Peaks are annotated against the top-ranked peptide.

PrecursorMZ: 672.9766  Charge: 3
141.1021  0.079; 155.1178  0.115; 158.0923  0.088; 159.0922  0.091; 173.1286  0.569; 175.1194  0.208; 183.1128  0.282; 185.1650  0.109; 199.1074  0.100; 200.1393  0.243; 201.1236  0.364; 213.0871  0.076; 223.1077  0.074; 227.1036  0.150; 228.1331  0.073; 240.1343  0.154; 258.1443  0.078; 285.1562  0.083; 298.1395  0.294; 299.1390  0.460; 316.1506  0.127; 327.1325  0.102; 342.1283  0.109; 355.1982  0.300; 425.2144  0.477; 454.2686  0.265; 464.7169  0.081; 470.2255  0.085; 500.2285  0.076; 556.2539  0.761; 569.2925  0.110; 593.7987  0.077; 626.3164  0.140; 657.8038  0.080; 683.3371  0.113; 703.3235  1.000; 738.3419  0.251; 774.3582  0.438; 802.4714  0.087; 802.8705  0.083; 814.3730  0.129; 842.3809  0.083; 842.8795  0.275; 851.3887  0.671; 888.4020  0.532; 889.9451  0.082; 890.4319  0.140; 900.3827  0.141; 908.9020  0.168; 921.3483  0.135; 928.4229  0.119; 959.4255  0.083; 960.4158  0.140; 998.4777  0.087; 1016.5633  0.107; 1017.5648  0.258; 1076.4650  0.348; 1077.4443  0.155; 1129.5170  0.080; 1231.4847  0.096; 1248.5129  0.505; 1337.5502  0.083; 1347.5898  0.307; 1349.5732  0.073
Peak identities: y1 = 175.12, y3 = 425.21, y4 = 556.25, y5 = 703.32, y6 = 774.36, y7 = 888.40, y9 = 1076.47, y11 = 1248.51, y12 = 1347.59, y13++ = 738.34, y14++ = 802.87, y15++ = 851.39, y16++ = 908.90, y17++ = 959.43, b2 = 201.12, b3 = 316.15, b10 = 998.48, b11 = 1129.52, b13++ = 657.80, y1-NH3 = 158.09, y11-NH3 = 1231.48, y15-H2O++ = 842.38, y15-NH3++ = 842.88, y16-NH3++ = 900.38, b2-H2O = 183.11, b3-H2O = 298.14, a2 = 173.13, PE-CO internal = 199.11, DP internal = 213.09, PE internal = 227.10, EK-H2O internal = 240.13, EK internal = 258.14, DPE internal = 342.13, PEK internal = 355.20, PEKV internal = 454.27, DPEK internal = 470.23, PEKVGD internal = 626.32
Candidate peptides:
1. VTDPEKVGDGMNAFMSYR, near certain, 99%
Modifications: none | Molecular formula: C86H133N23O29S2 | Cleavages seen: 15 of 17 | Species: Nematostella vectensis | Measured neutral mass: 2015.908 Da | Stretches of unproven order: G8-D9, S16-Y17

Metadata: The sample originates from Nematostella vectensis. The protease used was trypsin. Instrument: Q Exactive; fragmentation: HCD.